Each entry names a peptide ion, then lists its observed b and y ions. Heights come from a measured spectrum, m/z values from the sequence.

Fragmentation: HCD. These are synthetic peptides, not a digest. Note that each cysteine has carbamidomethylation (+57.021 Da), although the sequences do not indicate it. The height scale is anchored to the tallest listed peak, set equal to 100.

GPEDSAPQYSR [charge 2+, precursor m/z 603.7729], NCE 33
  650.326	100.0 [y5]
  155.081	43.7 [b2]
  808.395	42.4 [y7]
  923.422	39.2 [y8]
  721.363	29.1 [y6]
  1052.464	22.4 [y9]
  284.124	20.6 [b3]
  399.151	16.2 [b4]
  175.119	11.1 [y1]
  575.262	10.5 [y10++]
  425.214	7.6 [y3]
  262.151	7.4 [y2]
  325.666	5.3 [y5++]
  557.220	4.9 [b6]
  553.273	4.3 [y4]
  486.183	2.9 [b5]

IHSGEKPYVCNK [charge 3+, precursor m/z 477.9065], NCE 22
  591.285	100.0 [y10++]
  251.150	35.4 [b2]
  390.689	17.8 [y6++]
  547.769	10.4 [y9++]
  659.814	9.5 [y11++]
  652.341	7.5 [b6]
  524.246	6.1 [b5]
  780.371	5.3 [y6]
  395.204	4.6 [b4]
  520.255	4.0 [y4]
  683.318	3.1 [y5]
  643.303	2.9 [b11++]
  147.113	1.5 [y1]

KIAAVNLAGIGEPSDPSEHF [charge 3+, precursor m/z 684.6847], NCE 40
  616.273	100.0 [y5]
  303.145	90.2 [y2]
  597.372	33.4 [b6]
  838.515	31.3 [b9]
  915.384	24.0 [y8]
  710.456	20.2 [b7]
  483.329	16.2 [b5]
  458.196	15.2 [y8++]
  432.188	12.4 [y3]
  818.332	11.9 [y7]
  519.220	11.7 [y4]
  384.261	10.0 [b4]
  731.299	8.0 [y6]
  781.493	6.5 [b8]
  355.732	6.0 [b7++]
  166.086	5.6 [y1]
  1101.448	3.9 [y10]
  313.223	3.9 [b3]
  308.640	3.0 [y5++]
  391.250	2.8 [b8++]
  242.186	1.9 [b2]
  951.599	1.7 [b10]
  1008.620	1.6 [b11]
  419.761	0.7 [b9++]